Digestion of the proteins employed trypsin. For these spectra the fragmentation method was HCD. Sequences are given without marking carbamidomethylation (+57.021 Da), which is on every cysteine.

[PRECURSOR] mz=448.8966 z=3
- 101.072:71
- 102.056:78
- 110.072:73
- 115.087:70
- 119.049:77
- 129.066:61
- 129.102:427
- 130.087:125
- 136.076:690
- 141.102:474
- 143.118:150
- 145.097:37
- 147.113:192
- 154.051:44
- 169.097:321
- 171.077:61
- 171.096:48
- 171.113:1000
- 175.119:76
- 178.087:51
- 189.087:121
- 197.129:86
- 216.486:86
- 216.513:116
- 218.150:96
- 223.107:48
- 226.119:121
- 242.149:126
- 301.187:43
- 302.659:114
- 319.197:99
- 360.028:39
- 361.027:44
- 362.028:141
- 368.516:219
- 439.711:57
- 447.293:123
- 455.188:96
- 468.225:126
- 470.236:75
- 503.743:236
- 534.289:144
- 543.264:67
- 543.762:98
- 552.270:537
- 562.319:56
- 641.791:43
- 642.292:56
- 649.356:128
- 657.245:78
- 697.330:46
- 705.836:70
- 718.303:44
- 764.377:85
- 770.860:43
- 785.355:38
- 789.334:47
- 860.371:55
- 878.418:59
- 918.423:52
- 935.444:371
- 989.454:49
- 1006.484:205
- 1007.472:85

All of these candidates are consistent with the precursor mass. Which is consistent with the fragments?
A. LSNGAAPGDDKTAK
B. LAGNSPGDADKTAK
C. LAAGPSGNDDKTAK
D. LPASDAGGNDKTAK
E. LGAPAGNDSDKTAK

E fits best.

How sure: 0.99
Ion assignments: internal GA-CO at 101.072; internal GA at 129.066; y_1-H2O at 129.102; y_1-NH3 at 130.087; internal AP-CO at 141.102; a_2 at 143.118; y_1 at 147.113; internal AP at 169.097; b_2 at 171.113; y_2 at 218.150; internal GAP at 226.119; b_3 at 242.149; y_3-H2O at 301.187; y_3 at 319.197; y_11^3 at 368.516; y_8^2 at 439.711; y_4 at 447.293; internal PAGND at 455.188; y_9^2 at 468.225; y_10^2 at 503.743; y_11-H2O^2 at 543.264; y_11-NH3^2 at 543.762; y_11^2 at 552.270; y_5 at 562.319; y_6 at 649.356; y_7 at 764.377; y_8 at 878.418; y_9-NH3 at 918.423; y_9 at 935.444; y_10-NH3 at 989.454; y_10 at 1006.484